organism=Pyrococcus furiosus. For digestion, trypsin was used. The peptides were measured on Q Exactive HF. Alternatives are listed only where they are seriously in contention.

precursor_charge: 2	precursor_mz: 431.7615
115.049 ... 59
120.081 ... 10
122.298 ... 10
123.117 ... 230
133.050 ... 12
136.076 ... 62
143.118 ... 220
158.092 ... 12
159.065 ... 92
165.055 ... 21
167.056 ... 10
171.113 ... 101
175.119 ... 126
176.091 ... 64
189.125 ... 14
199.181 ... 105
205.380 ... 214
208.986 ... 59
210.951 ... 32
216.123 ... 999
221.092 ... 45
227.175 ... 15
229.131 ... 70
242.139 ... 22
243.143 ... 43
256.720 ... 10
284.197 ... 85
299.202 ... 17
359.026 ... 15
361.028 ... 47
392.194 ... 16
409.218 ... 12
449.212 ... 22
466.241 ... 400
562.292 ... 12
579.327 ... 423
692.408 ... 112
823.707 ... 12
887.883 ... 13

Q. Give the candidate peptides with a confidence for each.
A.
1. GLIIGYAR	confident, 99%

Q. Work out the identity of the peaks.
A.
| m/z | ion |
|---|---|
| 175.119 | y1 +R |
| 409.218 | y3 +YA |
| 466.241 | y4 +G |
| 579.327 | y5 +I |
| 692.408 | y6 +I |
| 171.113 | b2 +GL |
| 284.197 | b3 +I |
| 158.092 | y1-17 |
| 229.131 | y2-17 |
| 392.194 | y3-17 |
| 449.212 | y4-17 |
| 562.292 | y5-17 |
| 143.118 | a2 |
| 199.181 | internal LI-28 |
| 221.092 | internal GY |
| 227.175 | internal LI |
| 136.076 | imm Y |

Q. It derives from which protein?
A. DNA invertase (PF2023, Q8TZH1), residues 67 to 74 (shared; other genes: 1).